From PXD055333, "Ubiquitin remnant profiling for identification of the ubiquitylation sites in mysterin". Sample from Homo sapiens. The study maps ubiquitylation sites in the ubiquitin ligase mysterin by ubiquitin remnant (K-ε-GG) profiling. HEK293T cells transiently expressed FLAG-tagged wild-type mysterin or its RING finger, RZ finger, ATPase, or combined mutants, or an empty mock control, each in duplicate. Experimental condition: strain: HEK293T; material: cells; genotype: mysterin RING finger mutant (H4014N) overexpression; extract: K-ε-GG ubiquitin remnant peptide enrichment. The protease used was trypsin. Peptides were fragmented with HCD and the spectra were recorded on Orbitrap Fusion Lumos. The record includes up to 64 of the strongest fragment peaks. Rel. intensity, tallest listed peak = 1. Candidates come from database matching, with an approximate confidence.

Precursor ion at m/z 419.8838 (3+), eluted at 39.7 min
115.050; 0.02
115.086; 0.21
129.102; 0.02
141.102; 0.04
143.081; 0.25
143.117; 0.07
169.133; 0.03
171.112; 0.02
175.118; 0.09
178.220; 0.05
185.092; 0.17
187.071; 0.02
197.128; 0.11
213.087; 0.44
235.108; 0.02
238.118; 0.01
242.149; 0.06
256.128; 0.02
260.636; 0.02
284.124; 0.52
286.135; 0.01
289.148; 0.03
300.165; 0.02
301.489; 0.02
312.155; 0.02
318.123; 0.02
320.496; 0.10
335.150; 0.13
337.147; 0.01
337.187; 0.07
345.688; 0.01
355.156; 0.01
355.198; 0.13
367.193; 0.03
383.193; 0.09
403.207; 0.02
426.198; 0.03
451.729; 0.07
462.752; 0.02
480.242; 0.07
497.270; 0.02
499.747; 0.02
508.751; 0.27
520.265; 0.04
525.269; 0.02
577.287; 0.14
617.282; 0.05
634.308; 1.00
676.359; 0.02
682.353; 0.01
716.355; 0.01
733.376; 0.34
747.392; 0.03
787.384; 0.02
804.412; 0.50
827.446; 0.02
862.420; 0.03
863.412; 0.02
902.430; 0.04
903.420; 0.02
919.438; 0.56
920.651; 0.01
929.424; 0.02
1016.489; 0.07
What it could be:
1) AAVPDAVGK(gg)C(cam)R | 0.99
PTMs: a diglycine remnant of ubiquitin on K9 and carbamidomethylation on C10 | Formula: C51H88N18O17S | Precursor error: +0.0 ppm | Bond coverage: 9 of 10 | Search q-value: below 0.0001 | Measured neutral mass: 1256.630 Da
Matched peaks:
115.050; 0.02 <unassigned>
115.086; 0.21 <a2>
129.102; 0.02 <unassigned>
141.102; 0.04 <unassigned>
143.081; 0.25 <b2>
143.117; 0.07 <int(AV-CO)>
169.133; 0.03 <int(VP-CO)>
171.112; 0.02 <int(AV)>
175.118; 0.09 <y1>
178.220; 0.05 <unassigned>
185.092; 0.17 <int(PD-CO)>
187.071; 0.02 <int(DA)>
197.128; 0.11 <int(VP)>
213.087; 0.44 <int(PD)>
235.108; 0.02 <unassigned>
238.118; 0.01 <unassigned>
242.149; 0.06 <b3>
256.128; 0.02 <unassigned>
260.636; 0.02 <unassigned>
284.124; 0.52 <int(PDA)>
286.135; 0.01 <unassigned>
289.148; 0.03 <y3++>
300.165; 0.02 <int(GK(gg))>
301.489; 0.02 <unassigned>
312.155; 0.02 <int(VPD)>
318.123; 0.02 <y2-NH3>
320.496; 0.10 <unassigned>
335.150; 0.13 <y2>
337.147; 0.01 <unassigned>
337.187; 0.07 <unassigned>
345.688; 0.01 <unassigned>
355.156; 0.01 <unassigned>
355.198; 0.13 <unassigned>
367.193; 0.03 <y5++>
383.193; 0.09 <int(AVPD)>
403.207; 0.02 <unassigned>
426.198; 0.03 <unassigned>
451.729; 0.07 <unassigned>
462.752; 0.02 <unassigned>
480.242; 0.07 <unassigned>
497.270; 0.02 <a6>
499.747; 0.02 <y8-H2O++>
508.751; 0.27 <y8++>
520.265; 0.04 <unassigned>
525.269; 0.02 <b6>
577.287; 0.14 <y3>
617.282; 0.05 <y4-NH3>
634.308; 1.00 <y4>
676.359; 0.02 <unassigned>
682.353; 0.01 <int(PDAVGK(gg))>
716.355; 0.01 <y5-NH3>
733.376; 0.34 <y5>
747.392; 0.03 <unassigned>
787.384; 0.02 <y6-NH3>
804.412; 0.50 <y6>
827.446; 0.02 <unassigned>
862.420; 0.03 <unassigned>
863.412; 0.02 <unassigned>
902.430; 0.04 <unassigned>
903.420; 0.02 <unassigned>
919.438; 0.56 <y7>
920.651; 0.01 <unassigned>
929.424; 0.02 <unassigned>
1016.489; 0.07 <y8>